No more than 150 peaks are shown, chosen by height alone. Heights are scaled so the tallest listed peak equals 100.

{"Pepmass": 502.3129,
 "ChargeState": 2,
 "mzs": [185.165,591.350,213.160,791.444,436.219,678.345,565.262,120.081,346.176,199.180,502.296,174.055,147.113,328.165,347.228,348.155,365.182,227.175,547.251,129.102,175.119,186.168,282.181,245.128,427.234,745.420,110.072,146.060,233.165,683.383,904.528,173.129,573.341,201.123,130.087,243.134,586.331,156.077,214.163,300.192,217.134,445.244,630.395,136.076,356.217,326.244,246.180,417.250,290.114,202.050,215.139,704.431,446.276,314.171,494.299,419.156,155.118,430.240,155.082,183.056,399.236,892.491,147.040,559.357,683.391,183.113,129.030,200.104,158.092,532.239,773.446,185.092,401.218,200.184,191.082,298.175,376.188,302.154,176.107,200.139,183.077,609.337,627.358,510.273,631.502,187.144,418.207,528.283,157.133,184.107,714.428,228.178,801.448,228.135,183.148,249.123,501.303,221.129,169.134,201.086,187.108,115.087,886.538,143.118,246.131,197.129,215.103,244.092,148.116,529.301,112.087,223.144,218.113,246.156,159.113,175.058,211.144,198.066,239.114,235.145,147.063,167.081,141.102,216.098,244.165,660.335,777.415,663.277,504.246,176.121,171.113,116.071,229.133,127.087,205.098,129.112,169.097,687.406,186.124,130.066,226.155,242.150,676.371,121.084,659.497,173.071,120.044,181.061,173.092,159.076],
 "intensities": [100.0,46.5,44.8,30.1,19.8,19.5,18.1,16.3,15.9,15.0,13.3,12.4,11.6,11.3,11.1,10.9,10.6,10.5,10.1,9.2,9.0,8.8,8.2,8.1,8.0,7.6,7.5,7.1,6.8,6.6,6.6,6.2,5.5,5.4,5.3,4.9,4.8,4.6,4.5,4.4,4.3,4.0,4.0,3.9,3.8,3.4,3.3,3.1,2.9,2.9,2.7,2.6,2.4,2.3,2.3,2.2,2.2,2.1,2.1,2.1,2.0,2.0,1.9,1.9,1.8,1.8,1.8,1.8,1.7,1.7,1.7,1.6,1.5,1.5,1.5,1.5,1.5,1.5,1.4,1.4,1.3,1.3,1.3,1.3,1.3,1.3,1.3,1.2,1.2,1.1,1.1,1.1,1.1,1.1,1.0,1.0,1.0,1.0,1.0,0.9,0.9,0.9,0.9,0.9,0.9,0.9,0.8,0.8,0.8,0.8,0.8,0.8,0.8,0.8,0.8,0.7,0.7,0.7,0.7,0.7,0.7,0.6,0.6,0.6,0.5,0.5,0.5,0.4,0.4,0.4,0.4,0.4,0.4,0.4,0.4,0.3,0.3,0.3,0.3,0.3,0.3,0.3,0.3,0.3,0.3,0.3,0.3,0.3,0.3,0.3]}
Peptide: VLSIPFTVK
Probability: 0.99
PTMs: none
Chemical formula: C49H82N10O12
Precursor mass error: -0.1 ppm
Matched intensity: 49%
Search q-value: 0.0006
Observed mass: 1002.611 Da
Identified fragments: a2 at 185.165; y5 at 591.350; b2 at 213.160; imm F at 120.081; internal PFT at 346.176; y1 at 147.113; internal PFT-H2O at 328.165; y3 at 347.228; y1-H2O at 129.102; a2 iso1 at 186.168; b3-H2O at 282.181; internal PF at 245.128; internal LS-CO at 173.129; y5-H2O at 573.341; internal LS at 201.123; y1-NH3 at 130.087; b2 iso1 at 214.163; b3 at 300.192; internal PF-CO at 217.134; internal SIPF at 445.244; y2 at 246.180; y6 at 704.431; y4 at 494.299; internal LS-H2O at 183.113; internal SIP at 298.175; internal IP-CO at 183.148; internal FT at 249.123; internal FT-CO at 221.129; y8-H2O at 886.538; internal PF iso1 at 246.131; y1 iso1 at 148.116; internal IP at 211.144; y6-NH3 at 687.406; imm F iso1 at 121.084

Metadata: Species in the dataset: Spodoptera frugiperda and Trichoplusia ni. Conditions of this sample: strain: Sf21; material: cells; extract: tryptic peptides, high pH reversed-phase prefractionated; method: MaxQuant Andromeda peak list, HCD FTMS. The sample was digested using trypsin. These are deconvoluted peaks, so an ion of higher charge, the precursor included, can appear at its 1+ m/z.